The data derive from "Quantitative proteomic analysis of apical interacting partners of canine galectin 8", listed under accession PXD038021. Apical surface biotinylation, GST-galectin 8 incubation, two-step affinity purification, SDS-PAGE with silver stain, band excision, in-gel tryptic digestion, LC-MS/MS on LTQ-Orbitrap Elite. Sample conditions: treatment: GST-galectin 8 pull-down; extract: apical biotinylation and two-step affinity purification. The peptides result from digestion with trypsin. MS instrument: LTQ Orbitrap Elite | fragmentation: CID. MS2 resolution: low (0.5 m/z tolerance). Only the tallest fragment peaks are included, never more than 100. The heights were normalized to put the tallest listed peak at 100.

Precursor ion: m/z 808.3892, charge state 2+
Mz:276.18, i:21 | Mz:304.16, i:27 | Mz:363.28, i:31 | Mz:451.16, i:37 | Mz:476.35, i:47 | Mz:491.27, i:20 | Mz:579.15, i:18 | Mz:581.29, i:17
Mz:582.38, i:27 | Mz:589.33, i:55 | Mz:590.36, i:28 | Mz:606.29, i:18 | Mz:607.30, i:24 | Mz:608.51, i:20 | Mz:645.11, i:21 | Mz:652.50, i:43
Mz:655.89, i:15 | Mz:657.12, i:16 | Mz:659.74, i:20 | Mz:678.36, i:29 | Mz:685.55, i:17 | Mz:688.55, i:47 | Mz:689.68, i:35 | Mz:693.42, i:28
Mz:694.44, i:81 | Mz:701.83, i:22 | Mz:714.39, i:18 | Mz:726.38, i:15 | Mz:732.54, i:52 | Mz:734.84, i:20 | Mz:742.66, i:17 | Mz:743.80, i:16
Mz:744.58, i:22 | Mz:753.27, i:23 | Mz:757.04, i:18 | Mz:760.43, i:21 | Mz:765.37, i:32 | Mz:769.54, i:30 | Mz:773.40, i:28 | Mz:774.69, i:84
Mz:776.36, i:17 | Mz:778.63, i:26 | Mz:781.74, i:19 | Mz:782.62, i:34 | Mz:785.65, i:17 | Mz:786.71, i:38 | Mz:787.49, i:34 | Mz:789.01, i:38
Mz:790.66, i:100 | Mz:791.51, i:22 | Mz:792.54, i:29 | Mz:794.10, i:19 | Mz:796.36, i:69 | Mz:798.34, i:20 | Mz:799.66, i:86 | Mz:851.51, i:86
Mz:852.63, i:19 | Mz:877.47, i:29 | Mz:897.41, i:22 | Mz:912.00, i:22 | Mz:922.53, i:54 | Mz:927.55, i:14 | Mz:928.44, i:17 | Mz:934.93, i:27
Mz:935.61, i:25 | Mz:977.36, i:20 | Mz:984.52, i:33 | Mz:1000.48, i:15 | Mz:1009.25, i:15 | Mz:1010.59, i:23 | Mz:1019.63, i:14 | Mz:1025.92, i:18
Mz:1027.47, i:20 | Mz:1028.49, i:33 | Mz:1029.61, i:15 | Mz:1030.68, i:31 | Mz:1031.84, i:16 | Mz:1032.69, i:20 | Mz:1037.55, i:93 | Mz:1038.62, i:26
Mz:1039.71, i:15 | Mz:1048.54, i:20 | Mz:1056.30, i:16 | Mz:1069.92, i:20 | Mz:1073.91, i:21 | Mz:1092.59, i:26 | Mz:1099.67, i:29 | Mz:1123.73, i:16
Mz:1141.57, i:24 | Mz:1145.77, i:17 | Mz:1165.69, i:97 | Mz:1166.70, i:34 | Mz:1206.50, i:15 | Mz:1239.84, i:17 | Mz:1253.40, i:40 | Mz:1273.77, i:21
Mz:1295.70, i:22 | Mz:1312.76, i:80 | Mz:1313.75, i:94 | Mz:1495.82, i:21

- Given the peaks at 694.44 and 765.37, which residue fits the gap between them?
  Gap 70.93: alanine (A), residue mass 71.04.

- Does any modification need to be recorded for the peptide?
  Yes, the peptide bears carbamidomethylation on C1 and methylation on E2.

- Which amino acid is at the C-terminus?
  Residue: lysine (K).

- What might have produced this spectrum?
  C(cam)E(me)FQDAYVLLSEK
Assignment confidence: probable

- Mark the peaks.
  m/z 1165.69: y10
m/z 1037.55: y9
m/z 851.51: y7
m/z 799.66: precursor-H2O^2+
m/z 694.44: b5
m/z 1312.76: y11
m/z 589.33: y5
m/z 922.53: y8
m/z 688.55: y6
m/z 476.35: y4
m/z 451.16: b3
m/z 1166.70: y10 iso1
m/z 765.37: b6
m/z 363.28: y3
m/z 590.36: y5 iso1
m/z 304.16: b2
m/z 1038.62: y9 iso1
m/z 1295.70: y11-NH3
m/z 276.18: y2 or a2
m/z 1027.47: b8
m/z 852.63: y7 iso1
m/z 579.15: b4
m/z 928.44: b7
m/z 657.12: y11^2+

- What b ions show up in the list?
  b2, b3, b4, b5, b6, b7 and b8.